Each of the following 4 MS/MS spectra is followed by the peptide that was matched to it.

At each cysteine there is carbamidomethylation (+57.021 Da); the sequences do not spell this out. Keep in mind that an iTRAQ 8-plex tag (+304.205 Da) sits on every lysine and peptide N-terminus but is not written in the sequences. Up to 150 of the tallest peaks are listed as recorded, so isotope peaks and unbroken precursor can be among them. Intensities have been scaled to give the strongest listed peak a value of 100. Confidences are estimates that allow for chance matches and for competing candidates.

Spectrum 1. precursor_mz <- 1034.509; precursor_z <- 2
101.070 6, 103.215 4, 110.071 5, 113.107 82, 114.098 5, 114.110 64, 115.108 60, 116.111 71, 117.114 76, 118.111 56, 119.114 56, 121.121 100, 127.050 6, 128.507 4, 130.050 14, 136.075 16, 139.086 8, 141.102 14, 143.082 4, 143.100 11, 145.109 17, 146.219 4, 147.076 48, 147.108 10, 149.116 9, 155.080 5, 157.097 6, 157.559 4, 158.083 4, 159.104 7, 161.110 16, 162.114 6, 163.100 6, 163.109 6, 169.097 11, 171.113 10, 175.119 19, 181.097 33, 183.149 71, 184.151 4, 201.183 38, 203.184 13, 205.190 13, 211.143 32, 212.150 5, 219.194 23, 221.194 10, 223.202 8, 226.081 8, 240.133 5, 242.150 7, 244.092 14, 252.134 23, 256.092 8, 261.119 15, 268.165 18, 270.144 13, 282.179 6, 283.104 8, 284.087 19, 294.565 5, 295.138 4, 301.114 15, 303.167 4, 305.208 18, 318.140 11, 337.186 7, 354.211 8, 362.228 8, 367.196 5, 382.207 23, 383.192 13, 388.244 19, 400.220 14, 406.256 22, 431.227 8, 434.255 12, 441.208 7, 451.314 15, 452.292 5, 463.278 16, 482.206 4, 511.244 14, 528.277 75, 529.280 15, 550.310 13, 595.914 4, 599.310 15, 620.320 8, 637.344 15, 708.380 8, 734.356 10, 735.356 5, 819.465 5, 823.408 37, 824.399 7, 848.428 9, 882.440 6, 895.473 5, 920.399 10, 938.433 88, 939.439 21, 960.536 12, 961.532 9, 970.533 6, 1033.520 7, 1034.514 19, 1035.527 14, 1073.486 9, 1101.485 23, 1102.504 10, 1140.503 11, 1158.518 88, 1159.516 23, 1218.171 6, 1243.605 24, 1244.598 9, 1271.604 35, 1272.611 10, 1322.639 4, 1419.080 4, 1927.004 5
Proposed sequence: TGSSADDYGLPTAPIGNQ (0.99)
Calculated monoisotopic mass: 2067.0063 Da
Assigned peaks:
* 147.076 = y1
* 261.119 = y2
* 318.140 = y3
* 431.227 = y4
* 528.277 = y5
* 599.310 = y6
* 406.256 = b1
* 463.278 = b2
* 550.310 = b3
* 637.344 = b4
* 708.380 = b5
* 823.408 = b6
* 938.433 = b7
* 1101.485 = b8
* 1158.518 = b9
* 1271.604 = b10
* 130.050 = y1-NH3
* 244.092 = y2-NH3
* 301.114 = y3-NH3
* 511.244 = y5-NH3
* 1140.503 = b9-H2O
* 1243.605 = a10
* 1034.514 = precursor²⁺
* 141.102 = AP-CO internal
* 169.097 = AP internal
* 171.113 = GL internal
* 183.149 = LP-CO internal
* 211.143 = LP internal
* 252.134 = PTA-H2O internal
* 268.165 = GLP internal
* 270.144 = PTA internal
* 282.179 = API internal
* 367.196 = PTAP internal
* 382.207 = PIGN internal
* 101.070 = immonium Q
* 136.075 = immonium Y
* 113.107 = reporter ion
* 114.110 = reporter ion
* 115.108 = reporter ion
* 116.111 = reporter ion
* 117.114 = reporter ion
* 118.111 = reporter ion
* 119.114 = reporter ion
* 121.121 = reporter ion
* 184.151 = LP-CO internal isotope
* 529.280 = y5 isotope
* 939.439 = b7 isotope
* 1159.516 = b9 isotope
* 1244.598 = a10 isotope
* 1272.611 = b10 isotope

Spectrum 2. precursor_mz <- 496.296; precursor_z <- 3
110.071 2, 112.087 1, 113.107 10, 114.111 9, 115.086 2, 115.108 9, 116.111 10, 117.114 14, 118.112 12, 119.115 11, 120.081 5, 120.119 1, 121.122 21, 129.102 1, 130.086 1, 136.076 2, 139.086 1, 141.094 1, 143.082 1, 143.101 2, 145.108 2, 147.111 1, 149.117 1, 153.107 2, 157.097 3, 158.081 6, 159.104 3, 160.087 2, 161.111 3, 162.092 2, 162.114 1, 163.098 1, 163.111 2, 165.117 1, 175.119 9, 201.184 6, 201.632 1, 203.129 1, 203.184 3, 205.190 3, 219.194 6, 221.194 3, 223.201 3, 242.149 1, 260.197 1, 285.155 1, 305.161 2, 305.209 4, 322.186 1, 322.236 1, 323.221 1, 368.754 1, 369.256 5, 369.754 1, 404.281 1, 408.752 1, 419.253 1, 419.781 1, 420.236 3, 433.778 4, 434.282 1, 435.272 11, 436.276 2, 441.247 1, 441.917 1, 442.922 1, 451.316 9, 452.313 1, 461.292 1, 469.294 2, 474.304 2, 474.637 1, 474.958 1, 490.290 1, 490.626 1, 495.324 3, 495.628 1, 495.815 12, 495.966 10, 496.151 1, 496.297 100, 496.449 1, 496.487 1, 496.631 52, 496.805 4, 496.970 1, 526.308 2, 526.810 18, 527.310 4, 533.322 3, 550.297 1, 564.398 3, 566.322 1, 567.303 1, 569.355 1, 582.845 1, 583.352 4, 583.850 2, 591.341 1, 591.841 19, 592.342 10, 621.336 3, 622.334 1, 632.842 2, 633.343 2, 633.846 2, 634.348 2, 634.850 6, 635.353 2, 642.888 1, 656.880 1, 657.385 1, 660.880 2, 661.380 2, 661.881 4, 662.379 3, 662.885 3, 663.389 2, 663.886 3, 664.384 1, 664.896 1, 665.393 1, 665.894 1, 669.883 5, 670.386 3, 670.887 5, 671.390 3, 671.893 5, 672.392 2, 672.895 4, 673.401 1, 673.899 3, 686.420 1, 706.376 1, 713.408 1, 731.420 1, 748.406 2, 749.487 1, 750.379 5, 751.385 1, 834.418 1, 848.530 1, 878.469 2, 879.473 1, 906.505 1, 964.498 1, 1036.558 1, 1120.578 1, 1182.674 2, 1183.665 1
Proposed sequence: KEADLFR (0.99)
Calculated monoisotopic mass: 1485.8765 Da
Assigned peaks:
* 175.119 = y1
* 322.186 = y2
* 435.272 = y3
* 550.297 = y4
* 621.336 = y5
* 750.379 = y6
* 369.256 = b1²⁺
* 433.778 = b2²⁺
* 469.294 = b3²⁺
* 526.810 = b4²⁺
* 583.352 = b5²⁺
* 656.880 = b6²⁺
* 305.161 = y2-NH3
* 848.530 = b2-H2O
* 490.290 = precursor-H2O³⁺
* 496.297 = precursor³⁺
* 112.087 = immonium R-NH3
* 305.209 = tag ion
* 113.107 = reporter ion
* 114.111 = reporter ion
* 115.108 = reporter ion
* 116.111 = reporter ion
* 117.114 = reporter ion
* 118.112 = reporter ion
* 119.115 = reporter ion
* 120.119 = reporter ion
* 121.122 = reporter ion
* 369.754 = b1²⁺ isotope
* 434.282 = b2²⁺ isotope
* 436.276 = y3 isotope
* 490.626 = precursor-H2O³⁺ isotope
* 496.631 = precursor³⁺ isotope
* 496.970 = precursor³⁺ 2nd isotope
* 527.310 = b4²⁺ isotope
* 583.850 = b5²⁺ isotope
* 622.334 = y5 isotope
* 657.385 = b6²⁺ isotope
* 751.385 = y6 isotope

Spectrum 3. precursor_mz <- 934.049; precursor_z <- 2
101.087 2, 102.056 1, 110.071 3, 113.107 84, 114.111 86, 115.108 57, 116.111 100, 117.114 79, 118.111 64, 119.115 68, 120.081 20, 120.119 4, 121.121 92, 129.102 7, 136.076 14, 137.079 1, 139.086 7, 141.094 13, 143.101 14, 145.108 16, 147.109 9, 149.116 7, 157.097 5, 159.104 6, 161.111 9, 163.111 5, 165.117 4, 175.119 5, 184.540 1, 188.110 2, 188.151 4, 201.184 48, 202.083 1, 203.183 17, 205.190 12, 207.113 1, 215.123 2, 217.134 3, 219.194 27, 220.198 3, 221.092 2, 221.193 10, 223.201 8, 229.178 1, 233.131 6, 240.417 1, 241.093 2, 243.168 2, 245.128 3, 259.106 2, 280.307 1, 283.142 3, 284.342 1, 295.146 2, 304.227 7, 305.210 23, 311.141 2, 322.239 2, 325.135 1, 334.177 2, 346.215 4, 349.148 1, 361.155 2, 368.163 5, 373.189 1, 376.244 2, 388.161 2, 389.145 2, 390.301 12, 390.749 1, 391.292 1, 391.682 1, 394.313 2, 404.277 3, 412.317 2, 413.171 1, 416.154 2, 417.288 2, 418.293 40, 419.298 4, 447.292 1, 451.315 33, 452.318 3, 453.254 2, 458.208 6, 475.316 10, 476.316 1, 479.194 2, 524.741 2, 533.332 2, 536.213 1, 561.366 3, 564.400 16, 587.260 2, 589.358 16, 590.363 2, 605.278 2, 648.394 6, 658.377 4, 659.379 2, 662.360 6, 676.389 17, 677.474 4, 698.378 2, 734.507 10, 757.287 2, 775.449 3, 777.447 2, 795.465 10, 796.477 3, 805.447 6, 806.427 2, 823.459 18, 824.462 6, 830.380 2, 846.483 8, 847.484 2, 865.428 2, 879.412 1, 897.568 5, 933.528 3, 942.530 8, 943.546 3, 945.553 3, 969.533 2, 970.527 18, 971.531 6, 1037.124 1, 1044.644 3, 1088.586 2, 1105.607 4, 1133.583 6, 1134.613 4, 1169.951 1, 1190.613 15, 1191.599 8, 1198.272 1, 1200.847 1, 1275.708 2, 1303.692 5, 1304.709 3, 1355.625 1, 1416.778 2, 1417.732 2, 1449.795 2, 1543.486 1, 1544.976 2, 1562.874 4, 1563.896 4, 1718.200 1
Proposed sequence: IGNSFFYGILK (0.99)
Calculated monoisotopic mass: 1866.0865 Da
Assigned peaks:
* 451.315 = y1
* 564.400 = y2
* 734.507 = y4
* 897.568 = y5
* 1044.644 = y6
* 1449.795 = y10
* 418.293 = b1
* 475.316 = b2
* 589.358 = b3
* 676.389 = b4
* 823.459 = b5
* 970.527 = b6
* 1133.583 = b7
* 1190.613 = b8
* 1303.692 = b9
* 1416.778 = b10
* 658.377 = b4-H2O
* 805.447 = b5-H2O
* 806.427 = b5-NH3
* 390.301 = a1
* 561.366 = a3
* 648.394 = a4
* 795.465 = a5
* 942.530 = a6
* 334.177 = YGI internal
* 349.148 = NSF internal
* 458.208 = FFY internal
* 136.076 = immonium Y
* 305.210 = tag ion
* 113.107 = reporter ion
* 114.111 = reporter ion
* 115.108 = reporter ion
* 116.111 = reporter ion
* 117.114 = reporter ion
* 118.111 = reporter ion
* 119.115 = reporter ion
* 120.119 = reporter ion
* 121.121 = reporter ion
* 137.079 = immonium Y isotope
* 419.298 = b1 isotope
* 452.318 = y1 isotope
* 476.316 = b2 isotope
* 590.363 = b3 isotope
* 659.379 = b4-H2O isotope
* 824.462 = b5 isotope
* 971.531 = b6 isotope

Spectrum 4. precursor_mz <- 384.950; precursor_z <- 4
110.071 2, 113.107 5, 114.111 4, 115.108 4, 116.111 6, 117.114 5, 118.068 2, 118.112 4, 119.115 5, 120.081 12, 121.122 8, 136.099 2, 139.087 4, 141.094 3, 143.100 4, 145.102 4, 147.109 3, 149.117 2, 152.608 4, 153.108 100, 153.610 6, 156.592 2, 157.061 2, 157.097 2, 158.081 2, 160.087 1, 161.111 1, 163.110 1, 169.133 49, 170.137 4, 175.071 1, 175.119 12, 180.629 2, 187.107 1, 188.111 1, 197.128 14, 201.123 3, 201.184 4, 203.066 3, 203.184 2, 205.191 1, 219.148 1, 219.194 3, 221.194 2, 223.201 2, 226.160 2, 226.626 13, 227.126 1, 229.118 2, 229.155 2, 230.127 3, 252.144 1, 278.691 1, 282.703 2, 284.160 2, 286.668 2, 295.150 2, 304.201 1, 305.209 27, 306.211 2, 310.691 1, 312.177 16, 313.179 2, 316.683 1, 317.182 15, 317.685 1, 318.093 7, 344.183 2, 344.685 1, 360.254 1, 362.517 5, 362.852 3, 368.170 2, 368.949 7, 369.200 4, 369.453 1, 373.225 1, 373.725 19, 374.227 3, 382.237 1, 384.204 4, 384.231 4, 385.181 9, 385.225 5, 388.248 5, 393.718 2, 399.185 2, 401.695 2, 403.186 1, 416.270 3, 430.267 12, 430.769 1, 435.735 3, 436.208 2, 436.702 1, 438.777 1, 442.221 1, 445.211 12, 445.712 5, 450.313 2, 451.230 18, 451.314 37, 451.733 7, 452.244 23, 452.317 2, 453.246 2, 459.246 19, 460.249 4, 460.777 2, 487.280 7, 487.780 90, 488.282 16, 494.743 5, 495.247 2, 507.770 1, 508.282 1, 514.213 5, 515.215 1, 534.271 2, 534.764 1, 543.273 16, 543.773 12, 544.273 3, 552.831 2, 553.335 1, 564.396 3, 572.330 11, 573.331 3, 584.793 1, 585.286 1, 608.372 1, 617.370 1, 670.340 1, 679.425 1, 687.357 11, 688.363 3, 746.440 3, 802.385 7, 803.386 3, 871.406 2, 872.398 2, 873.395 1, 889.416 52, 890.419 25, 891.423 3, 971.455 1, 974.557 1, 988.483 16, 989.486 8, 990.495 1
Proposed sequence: M(+15.99)PVSDDLFHR (0.99)
Calculated monoisotopic mass: 1535.7709 Da
Assigned peaks:
* 175.119 = y1
* 312.177 = y2
* 156.592 = y2²⁺
* 459.246 = y3
* 230.127 = y3²⁺
* 572.330 = y4
* 286.668 = y4²⁺
* 687.357 = y5
* 344.183 = y5²⁺
* 802.385 = y6
* 401.695 = y6²⁺
* 889.416 = y7
* 445.211 = y7²⁺
* 988.483 = y8
* 494.743 = y8²⁺
* 543.273 = y9²⁺
* 362.517 = y9³⁺
* 452.244 = b1
* 295.150 = y2-NH3
* 442.221 = y3-NH3
* 871.406 = y7-H2O
* 436.208 = y7-H2O²⁺
* 436.702 = y7-NH3²⁺
* 971.455 = y8-NH3
* 534.271 = y9-H2O²⁺
* 534.764 = y9-NH3²⁺
* 368.949 = precursor-CH4SO⁴⁺
* 284.160 = PVS internal
* 318.093 = SDD internal
* 399.185 = PVSD internal
* 514.213 = PVSDD internal
* 110.071 = immonium H
* 113.107 = reporter ion
* 114.111 = reporter ion
* 115.108 = reporter ion
* 116.111 = reporter ion
* 117.114 = reporter ion
* 118.112 = reporter ion
* 119.115 = reporter ion
* 121.122 = reporter ion
* 313.179 = y2 isotope
* 344.685 = y5²⁺ isotope
* 362.852 = y9³⁺ isotope
* 369.200 = precursor-CH4SO⁴⁺ isotope
* 369.453 = precursor-CH4SO⁴⁺ 2nd isotope
* 445.712 = y7²⁺ isotope
* 453.246 = b1 isotope
* 460.249 = y3 isotope
* 495.247 = y8²⁺ isotope
* 515.215 = PVSDD internal isotope
* 543.773 = y9²⁺ isotope
* 544.273 = y9²⁺ 2nd isotope
* 573.331 = y4 isotope
* 688.363 = y5 isotope
* 803.386 = y6 isotope
* 890.419 = y7 isotope
* 891.423 = y7 2nd isotope
* 989.486 = y8 isotope
* 990.495 = y8 2nd isotope

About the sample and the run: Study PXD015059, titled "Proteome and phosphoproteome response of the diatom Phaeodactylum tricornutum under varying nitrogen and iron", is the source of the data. Organism of origin: Phaeodactylum tricornutum. Proteolytic enzyme: trypsin. Recorded on LTQ Orbitrap Velos.